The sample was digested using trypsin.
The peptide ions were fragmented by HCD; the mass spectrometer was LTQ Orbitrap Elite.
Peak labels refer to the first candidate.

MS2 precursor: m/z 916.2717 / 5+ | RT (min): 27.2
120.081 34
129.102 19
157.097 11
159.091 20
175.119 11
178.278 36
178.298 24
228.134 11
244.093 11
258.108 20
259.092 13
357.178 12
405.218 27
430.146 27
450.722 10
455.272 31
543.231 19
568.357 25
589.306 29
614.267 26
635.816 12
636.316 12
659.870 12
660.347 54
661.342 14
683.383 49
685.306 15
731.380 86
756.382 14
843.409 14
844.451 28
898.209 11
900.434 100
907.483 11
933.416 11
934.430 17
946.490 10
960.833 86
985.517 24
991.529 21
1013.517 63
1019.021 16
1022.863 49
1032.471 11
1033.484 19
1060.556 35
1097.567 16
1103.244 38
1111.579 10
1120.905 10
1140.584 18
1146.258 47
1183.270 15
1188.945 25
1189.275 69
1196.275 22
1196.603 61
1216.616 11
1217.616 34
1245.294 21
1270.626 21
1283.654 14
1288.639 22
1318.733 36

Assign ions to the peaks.
120.08: immonium F, 159.09: immonium W, 175.12: y1, 228.13: QV internal, 258.11: QE internal, 450.72: b8^2+, 455.27: b4, 568.36: b5, 589.31: y5, 635.82: b11^2+, 636.32: b11^2+ M+1, 660.35: y6, 683.38: b6, 731.38: y7, 756.38: b13^2+, 843.41: b7, 900.43: b8, 960.83: y25^3+, 991.53: y9, 1013.52: b9, 1022.86: y26^3+, 1060.56: y27^3+, 1103.24: y28^3+, 1120.91: b28^3+, 1146.26: y29^3+, 1188.95: y30^3+, 1189.28: y30^3+ M+1, 1196.28: b30^3+, 1196.60: b30^3+ M+1, 1217.62: y11, 1245.29: b31^3+, 1270.63: b11

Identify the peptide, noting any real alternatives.
RAQVLDC(cam)GLQEQLWPHMESLRPRPSVYIPEFIAANQTAR, probability 0.99

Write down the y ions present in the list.
y1, y5, y6, y7, y9, y11, y25, y26, y27, y28, y29 and y30.

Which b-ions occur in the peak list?
b4, b5, b6, b7, b8, b9, b11, b13, b28, b30 and b31.